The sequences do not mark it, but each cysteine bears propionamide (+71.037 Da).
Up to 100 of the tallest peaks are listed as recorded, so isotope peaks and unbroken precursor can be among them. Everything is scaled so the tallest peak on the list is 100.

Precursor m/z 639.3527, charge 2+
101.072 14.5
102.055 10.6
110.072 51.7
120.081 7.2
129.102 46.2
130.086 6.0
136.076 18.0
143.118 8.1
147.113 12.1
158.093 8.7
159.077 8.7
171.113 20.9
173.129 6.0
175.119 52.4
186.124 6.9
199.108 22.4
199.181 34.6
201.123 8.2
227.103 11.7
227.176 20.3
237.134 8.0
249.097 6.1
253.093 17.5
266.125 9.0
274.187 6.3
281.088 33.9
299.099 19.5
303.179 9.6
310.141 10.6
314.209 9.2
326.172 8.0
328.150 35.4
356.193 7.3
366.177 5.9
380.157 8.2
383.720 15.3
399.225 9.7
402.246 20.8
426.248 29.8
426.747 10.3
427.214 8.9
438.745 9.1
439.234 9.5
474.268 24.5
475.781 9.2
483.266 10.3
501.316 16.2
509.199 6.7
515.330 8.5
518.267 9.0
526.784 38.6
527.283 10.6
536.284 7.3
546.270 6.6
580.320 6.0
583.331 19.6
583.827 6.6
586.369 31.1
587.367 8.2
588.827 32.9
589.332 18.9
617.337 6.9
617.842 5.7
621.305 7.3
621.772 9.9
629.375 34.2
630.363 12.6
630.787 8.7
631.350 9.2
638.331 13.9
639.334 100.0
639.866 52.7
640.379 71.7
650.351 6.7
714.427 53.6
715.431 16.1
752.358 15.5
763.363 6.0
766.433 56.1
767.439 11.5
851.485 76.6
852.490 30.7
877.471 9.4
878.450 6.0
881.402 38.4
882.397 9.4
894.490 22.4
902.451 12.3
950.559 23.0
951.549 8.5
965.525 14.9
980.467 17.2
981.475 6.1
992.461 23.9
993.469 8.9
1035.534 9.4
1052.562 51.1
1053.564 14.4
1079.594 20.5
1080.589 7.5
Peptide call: TPEVHQALVQR
Match confidence: 99%
Modified residues: none
Elemental formula: C55H92N18O17
Monoisotopic mass: 1276.6888 Da
Error: +1.6 ppm
Backbone bonds with an ion: 10 of 10
Precursor neutral mass: 1276.691 Da
Assignments:
| m/z | ion |
|---|---|
| 101.072 | Imm-Q |
| 102.055 | Imm-E |
| 110.072 | Imm-H |
| 158.093 | y1-NH3 |
| 171.113 | a2 |
| 175.119 | y1 |
| 199.108 | b2 |
| 303.179 | y2 |
| 310.141 | b3-H2O |
| 326.172 | int PEV |
| 328.150 | b3 |
| 366.177 | int EVH |
| 399.225 | a4 |
| 402.246 | y3 |
| 426.248 | y7^2 |
| 426.747 | y7^2 13C |
| 427.214 | b4 |
| 475.781 | y8^2 |
| 515.330 | y4 |
| 546.270 | b5-H2O |
| 580.320 | y10-NH3^2 |
| 586.369 | y5 |
| 587.367 | y5 13C |
| 588.827 | y10^2 |
| 589.332 | y10^2 13C |
| 714.427 | y6 |
| 715.431 | y6 13C |
| 851.485 | y7 |
| 852.490 | y7 13C |
| 950.559 | y8 |
| 1079.594 | y9 |
| 1080.589 | y9 13C |
Probable co-eluting peptide: LLSAQHQVQVR (2+, m/z 639.87): b2 227.176, y2 274.187, b3 314.209, y4 501.316, y5 629.375, y6 766.433, y7 894.490, y8 965.525, y9 1052.562

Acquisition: The protein sample was treated with trypsin for digestion. Instrument = Q Exactive.